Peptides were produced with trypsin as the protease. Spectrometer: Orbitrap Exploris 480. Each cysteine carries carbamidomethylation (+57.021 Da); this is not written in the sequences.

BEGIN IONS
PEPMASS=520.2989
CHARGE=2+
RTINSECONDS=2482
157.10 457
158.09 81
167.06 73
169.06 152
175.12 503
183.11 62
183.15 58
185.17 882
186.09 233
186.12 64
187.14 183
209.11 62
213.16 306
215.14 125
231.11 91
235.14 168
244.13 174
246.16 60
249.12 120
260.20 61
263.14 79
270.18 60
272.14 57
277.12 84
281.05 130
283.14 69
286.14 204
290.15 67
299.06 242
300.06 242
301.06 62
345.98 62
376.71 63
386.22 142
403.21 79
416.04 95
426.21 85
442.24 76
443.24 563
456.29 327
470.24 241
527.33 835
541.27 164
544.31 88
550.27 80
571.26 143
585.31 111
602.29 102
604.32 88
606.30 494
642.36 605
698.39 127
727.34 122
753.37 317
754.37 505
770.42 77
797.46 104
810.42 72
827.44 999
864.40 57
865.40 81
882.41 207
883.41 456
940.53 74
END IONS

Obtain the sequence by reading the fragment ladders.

In neutral form, the 2+ precursor at m/z 520.2989 has a mass of 1038.583 Da.

Take water plus a proton (19.018) as the start and read the y series from the C-terminus:
y1 175.12: +156.10 = R
y2 246.16: +71.04 = A
y4 456.29: +210.13 = a gap that could be L/I + P
y5 527.33: +71.04 = A
y6 642.36: +115.03 = D
y7 770.42: +128.06 = Q
y8 827.44: +57.02 = G
y9 940.53: +113.09 = L/I
MH+ exceeds the last y ion by 99.06, corresponding to V

b-ion ladder, read starting at the N-terminus, from a single proton (1.007):
b2 213.16: +212.15 = a gap that could be L/I + V
b3 270.18: +57.02 = G

Sequence with mass gaps: VLGQDA[210.13 Da]AR. L stands for leucine or isoleucine, which have the same mass.

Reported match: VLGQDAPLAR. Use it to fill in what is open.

PL weighs 210.137, for the gap of 210.13.
Total: 1038.582 Da calculated, 1038.583 Da from the precursor.

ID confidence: near certain, 99%
Annotated peaks: {"y1-NH3": 158.09, "y1": 175.12, "a2": 185.17, "b2": 213.16, "y2": 246.16, "b3": 270.18, "y7-H2O(2+)": 376.71, "y4": 456.29, "y5": 527.33, "y6": 642.36, "y7": 770.42, "y8-NH3": 810.42, "y8": 827.44, "y9": 940.53}